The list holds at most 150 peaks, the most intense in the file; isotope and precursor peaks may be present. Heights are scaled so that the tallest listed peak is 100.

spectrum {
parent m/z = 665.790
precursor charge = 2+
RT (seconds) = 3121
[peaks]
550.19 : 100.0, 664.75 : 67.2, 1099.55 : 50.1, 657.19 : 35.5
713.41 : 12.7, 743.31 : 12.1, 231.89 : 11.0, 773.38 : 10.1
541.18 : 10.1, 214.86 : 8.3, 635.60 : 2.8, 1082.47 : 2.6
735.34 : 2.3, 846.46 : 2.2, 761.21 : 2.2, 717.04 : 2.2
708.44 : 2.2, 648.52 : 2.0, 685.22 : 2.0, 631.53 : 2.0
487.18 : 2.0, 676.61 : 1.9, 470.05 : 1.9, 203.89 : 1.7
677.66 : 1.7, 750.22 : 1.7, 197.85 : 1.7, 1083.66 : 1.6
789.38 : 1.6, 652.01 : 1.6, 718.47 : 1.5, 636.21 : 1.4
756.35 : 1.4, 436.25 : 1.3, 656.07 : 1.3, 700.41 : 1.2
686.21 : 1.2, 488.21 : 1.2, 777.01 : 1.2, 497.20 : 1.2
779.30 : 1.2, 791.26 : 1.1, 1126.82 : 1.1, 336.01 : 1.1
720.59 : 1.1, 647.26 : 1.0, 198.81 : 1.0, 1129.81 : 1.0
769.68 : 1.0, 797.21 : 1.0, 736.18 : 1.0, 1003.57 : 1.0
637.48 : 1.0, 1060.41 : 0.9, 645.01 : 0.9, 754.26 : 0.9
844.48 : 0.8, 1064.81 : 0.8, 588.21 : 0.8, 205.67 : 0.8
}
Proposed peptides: {"AC[Carbamidomethyl]PGTTFC[Carbamidomethyl]TMGK": "near certain, 99%"}
PTMs: carbamidomethylation on C2 and carbamidomethylation on C8
Formula: C54H87N15O18S3
Calculated monoisotopic mass: 1329.5516 Da
Share of listed intensity explained: 59%
Cleavages seen: 3 of 11
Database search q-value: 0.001
Protein's organism: Desulfococcus multivorans
Neutral mass: 1329.565 Da
Stretches of unproven order: A1-C2, P3-T6, C8-K12
What each peak is: b2 at 231.89, y10-H2O++ at 541.18, y10++ at 550.19, prec-H2O++ at 657.19, b7-H2O at 717.04, b7 at 735.34, b7 isotope at 736.18, y6 at 743.31, y10-NH3 at 1082.47, y10-NH3 isotope at 1083.66, y10 at 1099.55

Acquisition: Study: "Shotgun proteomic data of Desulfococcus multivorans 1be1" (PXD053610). Organism(s): Desulfococcus multivorans DSM 2059. The sample: strain: 1be1 (DSM 2059); material: cells; extract: whole-cell lysate, tryptic digest (soluble proteins, shotgun). For digestion, trypsin was used. The spectra were recorded on Bruker Daltonics amaZon series. Low-resolution MS/MS; allow 0.5 m/z on fragment masses.